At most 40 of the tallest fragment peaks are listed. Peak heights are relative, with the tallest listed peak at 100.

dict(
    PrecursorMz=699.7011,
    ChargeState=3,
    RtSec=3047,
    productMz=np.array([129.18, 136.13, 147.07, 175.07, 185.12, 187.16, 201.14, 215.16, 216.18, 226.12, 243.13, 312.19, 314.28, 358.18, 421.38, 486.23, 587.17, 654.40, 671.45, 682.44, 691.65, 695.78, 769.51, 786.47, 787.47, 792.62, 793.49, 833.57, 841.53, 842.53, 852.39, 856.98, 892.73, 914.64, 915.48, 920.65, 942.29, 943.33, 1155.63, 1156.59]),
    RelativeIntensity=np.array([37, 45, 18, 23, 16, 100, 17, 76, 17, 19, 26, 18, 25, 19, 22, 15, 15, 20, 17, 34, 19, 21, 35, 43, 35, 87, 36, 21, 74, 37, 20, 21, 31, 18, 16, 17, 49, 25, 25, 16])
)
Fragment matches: 147.07 -> y1; 358.18 -> y4; 486.23 -> y5; 841.53 -> y8; 421.38 -> y8++; 1155.63 -> y12; 792.62 -> y16++; 856.98 -> y17++; 892.73 -> y18++; 942.29 -> y19++; 215.16 -> b2; 314.28 -> b3; 129.18 -> y1-H2O; 187.16 -> a2; 842.53 -> y8 13C; 1156.59 -> y12 13C
Best match: TLVAEPSMLGSGIPEEKGPGK
Assignment confidence: good
Next best: nothing close
Modified residues: none | Molecular formula: C91H153N23O31S | Theoretical neutral mass: 2096.0824 Da | Bond coverage: 9 of 20 | Residues whose order the peaks leave open: T1-L2, P6-L9, G10-I13, P14-E16, G18-G20

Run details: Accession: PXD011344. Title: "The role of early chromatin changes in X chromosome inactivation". Organism(s): Mus musculus. Recorded for this sample: strain: TX1072 female embryonic stem cell line or derived clone; material: embryonic stem cell nuclear extract; extract: anti-FLAG immunoprecipitation, on-bead digest. Digestion was done with trypsin. Instrument and fragmentation method: Orbitrap Fusion, HCD. Low-resolution MS/MS; allow 0.5 m/z on fragment masses.